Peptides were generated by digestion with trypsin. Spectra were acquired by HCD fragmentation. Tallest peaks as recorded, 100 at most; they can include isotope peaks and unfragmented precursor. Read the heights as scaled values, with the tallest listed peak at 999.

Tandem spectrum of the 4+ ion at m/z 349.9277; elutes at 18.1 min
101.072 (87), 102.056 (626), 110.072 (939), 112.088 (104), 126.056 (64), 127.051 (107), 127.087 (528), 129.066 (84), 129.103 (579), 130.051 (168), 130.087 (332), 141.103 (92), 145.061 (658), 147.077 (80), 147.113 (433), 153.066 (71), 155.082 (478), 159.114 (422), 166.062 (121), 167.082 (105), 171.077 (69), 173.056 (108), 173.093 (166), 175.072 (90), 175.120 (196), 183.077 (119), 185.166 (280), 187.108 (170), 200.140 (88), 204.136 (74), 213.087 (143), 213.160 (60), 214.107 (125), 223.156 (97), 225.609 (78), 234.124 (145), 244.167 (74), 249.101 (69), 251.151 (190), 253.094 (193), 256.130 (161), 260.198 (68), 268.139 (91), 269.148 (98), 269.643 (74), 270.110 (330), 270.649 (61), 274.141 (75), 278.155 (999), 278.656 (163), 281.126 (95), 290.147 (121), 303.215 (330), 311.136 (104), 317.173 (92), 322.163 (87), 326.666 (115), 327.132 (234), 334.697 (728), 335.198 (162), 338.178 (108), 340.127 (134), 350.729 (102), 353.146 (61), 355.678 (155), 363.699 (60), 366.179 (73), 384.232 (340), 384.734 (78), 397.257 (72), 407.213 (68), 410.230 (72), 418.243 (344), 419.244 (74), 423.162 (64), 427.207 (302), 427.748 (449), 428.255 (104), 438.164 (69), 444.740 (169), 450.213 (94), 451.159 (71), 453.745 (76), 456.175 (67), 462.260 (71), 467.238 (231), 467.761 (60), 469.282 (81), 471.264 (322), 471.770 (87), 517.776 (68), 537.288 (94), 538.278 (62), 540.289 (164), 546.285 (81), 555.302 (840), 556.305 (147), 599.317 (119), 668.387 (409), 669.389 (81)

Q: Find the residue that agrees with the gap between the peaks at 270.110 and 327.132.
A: They sit 57.022 apart, and that matches glycine (G) (residue mass 57.021).

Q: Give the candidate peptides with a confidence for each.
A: GPN(+0.98)GESSVIHDRK, probability 0.99

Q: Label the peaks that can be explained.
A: 147.113: y1; 303.215: y2; 418.243: y3; 555.302: y4; 278.155: y4 2+; 668.387: y5; 334.697: y5 2+; 384.232: y6 2+; 427.748: y7 2+; 471.264: y8 2+; 155.082: b2; 270.110: b3; 327.132: b4; 456.175: b5; 129.103: y1-H2O; 130.087: y1-NH3; 537.288: y4-H2O; 538.278: y4-NH3; 269.148: y4-H2O 2+; 269.643: y4-NH3 2+; 462.260: y8-H2O 2+; 438.164: b5-H2O; 127.087: a2; 145.061: internal-N(+0.98)G-CO; 147.077: internal-SS-CO; 159.114: internal-SV-CO; 173.056: internal-N(+0.98)G; 175.072: internal-SS; 185.166: internal-VI-CO; 187.108: internal-SV; 213.087: internal-PN(+0.98); 213.160: internal-VI; 223.156: internal-IH-CO; 251.151: internal-IH; 253.094: internal-HD; 256.130: internal-SSV-H2O; 274.141: internal-SSV; 366.179: internal-IHD; 102.056: Imm-E; 110.072: Imm-H; 112.088: Imm-R-NH3; 278.656: y4 2+ isotope; 335.198: y5 2+ isotope; 384.734: y6 2+ isotope; 419.244: y3 isotope; 471.770: y8 2+ isotope; 556.305: y4 isotope; 669.389: y5 isotope

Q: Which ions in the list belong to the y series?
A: y1, y2, y3, y4, y5, y6, y7 and y8.

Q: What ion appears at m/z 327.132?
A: The peak at m/z 327.132 is the ion b4, which here means the first 4 residues (GPNG), charge 1+.